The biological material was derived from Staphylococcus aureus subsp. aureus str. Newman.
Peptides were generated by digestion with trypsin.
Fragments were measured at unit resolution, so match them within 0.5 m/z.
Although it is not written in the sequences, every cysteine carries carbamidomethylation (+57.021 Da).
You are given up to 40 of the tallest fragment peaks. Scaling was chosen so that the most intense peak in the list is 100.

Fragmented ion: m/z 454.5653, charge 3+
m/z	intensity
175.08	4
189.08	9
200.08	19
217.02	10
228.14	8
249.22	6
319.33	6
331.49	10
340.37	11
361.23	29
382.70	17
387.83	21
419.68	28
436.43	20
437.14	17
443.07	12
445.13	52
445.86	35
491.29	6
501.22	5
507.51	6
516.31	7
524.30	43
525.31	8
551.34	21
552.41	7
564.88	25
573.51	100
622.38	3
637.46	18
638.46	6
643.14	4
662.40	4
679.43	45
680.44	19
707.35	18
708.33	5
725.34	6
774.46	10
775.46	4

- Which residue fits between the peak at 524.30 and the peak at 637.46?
  The observed gap, 113.16, agrees with the residue mass of leucine or isoleucine (L/I), 113.08.

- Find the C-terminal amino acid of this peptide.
  Arginine, i.e. R.

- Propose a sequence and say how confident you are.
  * SENEKHLYVSR (0.99)

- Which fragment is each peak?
  175.08 is y1, 189.08 is a2, 217.02 is b2, 319.33 is y5(2+), 361.23 is y3, 382.70 is y9(3+), 387.83 is y6(2+), 419.68 is b7(2+), 443.07 is b4-NH3 or y7-H2O(2+), 501.22 is b8(2+), 516.31 is y8(2+), 524.30 is y4, 525.31 is y4 13C, 573.51 is y9(2+), 637.46 is y5, 638.46 is y5 13C, 707.35 is b6-H2O, 725.34 is b6, 774.46 is y6, 775.46 is y6 13C